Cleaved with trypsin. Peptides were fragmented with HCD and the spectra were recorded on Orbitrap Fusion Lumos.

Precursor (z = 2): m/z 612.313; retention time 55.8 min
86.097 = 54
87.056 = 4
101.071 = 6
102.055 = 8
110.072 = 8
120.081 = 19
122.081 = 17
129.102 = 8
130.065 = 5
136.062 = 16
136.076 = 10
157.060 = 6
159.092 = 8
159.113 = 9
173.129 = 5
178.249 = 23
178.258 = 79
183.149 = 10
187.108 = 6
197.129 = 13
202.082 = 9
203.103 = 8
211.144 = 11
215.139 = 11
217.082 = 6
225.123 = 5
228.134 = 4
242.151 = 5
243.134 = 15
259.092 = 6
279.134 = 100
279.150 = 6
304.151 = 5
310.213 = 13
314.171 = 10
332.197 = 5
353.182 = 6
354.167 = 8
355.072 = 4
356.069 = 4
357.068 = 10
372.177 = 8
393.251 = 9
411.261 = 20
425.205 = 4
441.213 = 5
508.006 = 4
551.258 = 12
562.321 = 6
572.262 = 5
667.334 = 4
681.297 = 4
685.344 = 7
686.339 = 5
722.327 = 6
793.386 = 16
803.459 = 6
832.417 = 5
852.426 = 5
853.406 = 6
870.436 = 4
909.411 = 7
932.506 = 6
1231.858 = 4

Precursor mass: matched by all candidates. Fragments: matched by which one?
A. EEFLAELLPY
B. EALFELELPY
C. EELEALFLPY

Which one? C, EELEALFLPY.

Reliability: near certain
Fragment ions: {"86.097": "immonium L/I", "102.055": "a1", "120.081": "immonium F", "136.076": "immonium Y", "259.092": "b2", "279.134": "y2", "314.171": "int. LEA", "332.197": "int. ALF", "354.167": "b3-H2O", "372.177": "b3", "572.262": "b5", "667.334": "b6-H2O", "685.344": "b6", "832.417": "b7"}